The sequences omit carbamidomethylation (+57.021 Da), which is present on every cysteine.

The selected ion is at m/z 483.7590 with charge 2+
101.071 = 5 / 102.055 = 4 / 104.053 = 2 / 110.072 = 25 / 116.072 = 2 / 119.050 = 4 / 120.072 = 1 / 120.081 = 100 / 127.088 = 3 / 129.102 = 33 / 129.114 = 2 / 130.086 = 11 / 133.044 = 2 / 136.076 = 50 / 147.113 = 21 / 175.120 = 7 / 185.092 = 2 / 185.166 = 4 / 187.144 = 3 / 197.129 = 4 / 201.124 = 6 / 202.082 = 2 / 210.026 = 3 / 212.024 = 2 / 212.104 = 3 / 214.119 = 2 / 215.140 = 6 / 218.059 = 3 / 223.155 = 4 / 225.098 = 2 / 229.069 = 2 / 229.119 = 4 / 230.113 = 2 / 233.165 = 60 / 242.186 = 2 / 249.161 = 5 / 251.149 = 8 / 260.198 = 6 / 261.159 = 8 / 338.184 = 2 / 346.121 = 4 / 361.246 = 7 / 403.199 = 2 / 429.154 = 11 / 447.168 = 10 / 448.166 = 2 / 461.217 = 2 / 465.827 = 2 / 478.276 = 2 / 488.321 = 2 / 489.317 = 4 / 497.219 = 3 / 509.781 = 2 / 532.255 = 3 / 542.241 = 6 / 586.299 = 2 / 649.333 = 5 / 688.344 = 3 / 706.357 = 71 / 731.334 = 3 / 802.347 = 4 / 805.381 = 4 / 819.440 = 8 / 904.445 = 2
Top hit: FIGCQTIK
How sure: very high, 99%
Chemical formula: C43H71N11O12S
Theoretical neutral mass: 965.5004 Da
Precursor mass error: +3.1 ppm
Neutral mass: 965.503 Da
Order taken from the database: C4-Q5
Marked peaks:
147.113: y1
260.198: y2
361.246: y3
649.333: y5
706.357: y6
819.440: y7
261.159: b2
129.102: y1-H2O
130.086: y1-NH3
242.186: y2-H2O
688.344: y6-H2O
233.165: a2
187.144: int. TI-CO
197.129: int. TI-H2O
212.104: int. QT-H2O
215.140: int. TI
218.059: int. GC
230.113: int. QT
346.121: int. GCQ
447.168: int. GCQT
101.071: Imm-Q
120.081: Imm-F
133.044: Imm-C(cam)

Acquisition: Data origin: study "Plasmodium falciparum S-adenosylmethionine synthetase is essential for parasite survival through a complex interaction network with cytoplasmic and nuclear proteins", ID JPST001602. Sample details: organism: Plasmodium falciparum; strain: NF54; extract: streptavidin pull-down of biotinylated proteins; method: nanoLC-MS/MS Orbitrap Exploris 480 DDA positive mode. The peptides come from proteins digested with trypsin. Precursor fragmentation: HCD.